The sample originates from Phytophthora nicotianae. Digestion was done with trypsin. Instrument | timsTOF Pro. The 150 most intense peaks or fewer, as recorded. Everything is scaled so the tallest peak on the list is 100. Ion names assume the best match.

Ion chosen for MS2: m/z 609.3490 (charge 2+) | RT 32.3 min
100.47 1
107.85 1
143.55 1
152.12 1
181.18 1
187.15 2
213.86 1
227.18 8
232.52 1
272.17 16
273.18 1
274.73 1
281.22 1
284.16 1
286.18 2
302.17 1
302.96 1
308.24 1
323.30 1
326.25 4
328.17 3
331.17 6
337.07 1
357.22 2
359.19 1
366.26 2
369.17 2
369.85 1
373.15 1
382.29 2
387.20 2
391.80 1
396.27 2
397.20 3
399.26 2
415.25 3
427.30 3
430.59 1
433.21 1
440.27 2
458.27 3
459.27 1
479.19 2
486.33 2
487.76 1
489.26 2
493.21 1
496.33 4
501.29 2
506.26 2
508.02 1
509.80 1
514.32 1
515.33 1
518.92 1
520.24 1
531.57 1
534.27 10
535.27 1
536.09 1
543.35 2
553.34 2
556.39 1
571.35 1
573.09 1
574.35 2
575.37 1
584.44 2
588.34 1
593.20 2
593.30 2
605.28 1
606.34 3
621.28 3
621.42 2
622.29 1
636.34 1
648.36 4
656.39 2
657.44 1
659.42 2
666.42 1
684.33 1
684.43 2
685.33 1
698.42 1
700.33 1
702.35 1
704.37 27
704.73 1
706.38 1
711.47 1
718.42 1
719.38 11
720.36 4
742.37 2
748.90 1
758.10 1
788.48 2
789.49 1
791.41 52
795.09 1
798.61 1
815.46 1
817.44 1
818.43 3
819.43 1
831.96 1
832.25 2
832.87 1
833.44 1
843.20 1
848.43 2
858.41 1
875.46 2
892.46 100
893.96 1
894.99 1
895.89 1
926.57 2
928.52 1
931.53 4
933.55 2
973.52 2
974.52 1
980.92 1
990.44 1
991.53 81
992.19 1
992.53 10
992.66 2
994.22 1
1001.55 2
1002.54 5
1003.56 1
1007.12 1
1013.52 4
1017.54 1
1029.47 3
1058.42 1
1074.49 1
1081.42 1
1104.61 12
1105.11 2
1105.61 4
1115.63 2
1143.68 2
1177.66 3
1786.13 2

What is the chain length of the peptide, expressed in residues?
11 residues long.

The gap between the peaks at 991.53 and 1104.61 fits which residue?
The gap comes to 113.08. The residue that fits is leucine or isoleucine (L/I), residue mass 113.08.

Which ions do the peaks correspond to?
b2	227.18
y2	272.17
y2 isotope	273.18
int(TSGL)	359.19
y3	387.20
int(GLFD)	433.21
a5	486.33
y9-NH3++	487.76
b5	514.32
b5 isotope	515.33
y4	534.27
y4 isotope	535.27
b6-H2O	553.34
b6	571.35
b7-H2O	666.42
b7	684.43
y6	704.37
y7	791.41
y8	892.46
b9-H2O	928.52
y9-H2O	973.52
y9-H2O isotope	974.52
y9	991.53
y9 isotope	992.53
y10	1104.61
y10 isotope	1105.61

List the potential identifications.
ILVTSGLFDPR (high)

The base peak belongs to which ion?
That's y8 at m/z 892.46, in other words the last 8 residues (TSGLFDPR), charge 1+.

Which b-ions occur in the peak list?
b2, b5, b6 and b7.